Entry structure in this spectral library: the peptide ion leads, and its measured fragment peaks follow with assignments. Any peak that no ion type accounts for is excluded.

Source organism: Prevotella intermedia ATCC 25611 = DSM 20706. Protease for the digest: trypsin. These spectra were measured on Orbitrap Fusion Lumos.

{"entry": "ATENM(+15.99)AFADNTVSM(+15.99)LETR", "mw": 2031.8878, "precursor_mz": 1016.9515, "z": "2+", "mz": [175.119,262.086,276.167,284.124,333.123,405.209,416.177,499.215,518.294,545.203,546.187,563.213,570.251,616.240,617.227,665.329,688.362,717.318,752.360,763.308,787.429,851.429,888.479,952.476,1002.521,1066.518,1117.547,1181.545,1188.584,1235.564,1252.581,1335.652,1399.650,1406.690,1470.686,1553.720], "height": [128,236,395,112,215,217,92,100,198,183,176,224,123,114,146,155,402,102,604,101,136,205,163,189,435,409,697,683,1000,105,977,812,658,465,369,100], "assignment": ["y1","internal-NM(+15.99)","y2","b3-H2O","internal-NM(+15.99)A","y3","b4","b5-CH4SO","y4","b5-H2O","b5-NH3","b5","b6-CH4SO","b6-H2O","b6-NH3","y5","y6-CH4SO","b7-CH4SO","y6","b7-H2O","y7-CH4SO","y7","y8-CH4SO","y8","y9-CH4SO","y9","y10-CH4SO","y10","y11-CH4SO","y11-NH3","y11","y12-CH4SO","y12","y13-CH4SO","y13","y14-CH4SO"]}
Certainty: 0.99

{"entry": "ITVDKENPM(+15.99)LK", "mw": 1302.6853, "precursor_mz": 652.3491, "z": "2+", "mz": [129.102,147.113,187.144,197.128,215.139,244.129,260.197,296.197,429.235,438.237,440.287,495.750,504.285,513.285,545.284,563.809,595.808,618.329,620.351,683.372,747.370,800.416,811.468,875.465,926.495,990.493,1025.562,1089.560], "height": [569,438,706,415,1000,171,195,293,179,205,253,382,535,201,436,387,737,309,900,196,486,225,198,319,561,671,397,451], "assignment": ["y1-H2O","y1","a2","b2-H2O","b2","internal-DK","y2","b3-H2O","b4","y7^2","y4-CH4SO","y8^2","y4","y9-CH4SO^2","y9^2","y10-CH4SO^2","y10^2","y5","precursor-CH4SO^2","y6-CH4SO","y6","b7","y7-CH4SO","y7","y8-CH4SO","y8","y9-CH4SO","y9"]}
Certainty: 0.99